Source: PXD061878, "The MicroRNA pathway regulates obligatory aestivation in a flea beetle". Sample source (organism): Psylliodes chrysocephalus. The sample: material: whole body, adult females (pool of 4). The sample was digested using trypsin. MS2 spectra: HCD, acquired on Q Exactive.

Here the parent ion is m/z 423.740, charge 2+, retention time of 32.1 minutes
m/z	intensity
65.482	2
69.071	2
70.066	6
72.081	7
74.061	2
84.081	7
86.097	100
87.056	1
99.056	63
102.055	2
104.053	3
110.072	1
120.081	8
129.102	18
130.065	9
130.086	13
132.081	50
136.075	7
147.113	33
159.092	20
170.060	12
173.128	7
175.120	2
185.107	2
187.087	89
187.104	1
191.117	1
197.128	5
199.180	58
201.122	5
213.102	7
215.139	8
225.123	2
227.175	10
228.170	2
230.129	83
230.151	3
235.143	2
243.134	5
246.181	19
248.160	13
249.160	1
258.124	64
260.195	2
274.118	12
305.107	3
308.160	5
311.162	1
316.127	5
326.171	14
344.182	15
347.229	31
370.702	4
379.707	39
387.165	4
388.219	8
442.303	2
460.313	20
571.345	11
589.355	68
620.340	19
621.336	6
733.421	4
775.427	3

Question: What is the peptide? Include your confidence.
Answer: AWEITVK
Confidence: near certain

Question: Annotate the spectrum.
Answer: 86.10 imm L/I | 230.13 a2 | 589.36 y5 | 258.12 b2 | 379.71 y6-NH3++ | 147.11 y1 | 347.23 y3 | 460.31 y4 | 159.09 imm W | 246.18 y2 | 129.10 y1-H2O | 344.18 int. EIT | 326.17 int. EIT-H2O | 130.09 y1-NH3 | 571.35 y5-H2O | 215.14 int. IT | 388.22 y6++ | 72.08 imm V | 173.13 int. TV-CO | 84.08 imm K-NH3 | 243.13 int. EI | 197.13 int. IT-H2O | 316.13 int. WE | 201.12 int. TV | 387.17 b3 | 775.43 y6 | 74.06 imm T | 228.17 y2-H2O | 102.06 imm E | 442.30 y4-H2O | 225.12 int. EI-H2O

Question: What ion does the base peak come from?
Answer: m/z 86.097 is identified as imm L/I, representing the immonium ion of leucine or isoleucine.